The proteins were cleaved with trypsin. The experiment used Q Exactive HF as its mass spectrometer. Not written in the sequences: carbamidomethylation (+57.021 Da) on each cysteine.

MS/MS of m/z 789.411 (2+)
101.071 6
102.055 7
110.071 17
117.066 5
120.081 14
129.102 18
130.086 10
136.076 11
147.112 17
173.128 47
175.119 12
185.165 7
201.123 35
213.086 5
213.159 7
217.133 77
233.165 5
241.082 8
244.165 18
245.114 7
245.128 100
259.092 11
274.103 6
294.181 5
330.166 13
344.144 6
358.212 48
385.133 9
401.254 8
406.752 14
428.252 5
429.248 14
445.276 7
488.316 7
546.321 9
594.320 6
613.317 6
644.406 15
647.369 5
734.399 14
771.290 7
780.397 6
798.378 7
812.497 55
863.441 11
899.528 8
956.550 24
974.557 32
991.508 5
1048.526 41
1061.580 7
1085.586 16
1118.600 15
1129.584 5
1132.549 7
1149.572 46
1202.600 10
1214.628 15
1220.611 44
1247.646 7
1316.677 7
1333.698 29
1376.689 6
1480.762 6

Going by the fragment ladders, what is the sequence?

Taking the precursor at m/z 789.411 with its charge of 2+, we get a neutral mass of 1576.807 Da.

Stepping through the y ions from the C-terminus, beginning from water plus a proton (19.018):
y1 147.112: +128.094 = K
y ion 445.276: +298.164 = unidentified residues
y ion 546.321: +101.045 = T
y ion 647.369: +101.048 = T
y ion 734.399: +87.030 = S
y ion 863.441: +129.042 = E
y ion 991.508: +128.067 = Q
y ion 1048.526: +57.018 = G
y ion 1149.572: +101.046 = T
y ion 1220.611: +71.039 = A
y ion 1333.698: +113.087 = L/I
y ion 1480.762: +147.064 = F
Spacing between the final y ion and MH+: 97.05 = P

b fragments, read from the N-terminus, starting with one proton (1.007):
b2 245.128: +244.121 = maybe F + P, or L/I + M; order not shown
b3 358.212: +113.084 = L/I
b4 429.248: +71.036 = A

Together the steps give PFLATGQESTT<298.164>K, with each open stretch written as its mass. Read L as L or I.

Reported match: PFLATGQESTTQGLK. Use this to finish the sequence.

Gap 298.164 -> QGL (298.164)
Its calculated mass is 1576.810 Da, and the precursor gives 1576.807.

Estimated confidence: 0.99
Assignments: b2 (245.128), a2 (217.133), b3 (358.212), y11 (1149.572), y12 (1220.611), y10 (1048.526), y13 (1333.698), y1-H2O (129.102), y1 (147.112), b4 (429.248), imm. F (120.081), y7 (734.399), y8 (863.441), y1-NH3 (130.086), y12-H2O (1202.600), y5 (546.321), a4 (401.254), imm. E (102.055), y4 (445.276), y13-NH3 (1316.677), y11-NH3 (1132.549), y14 (1480.762), imm. Q (101.071), prec-H2O^2+ (780.397), y9 (991.508), y6 (647.369), y4-NH3 (428.252)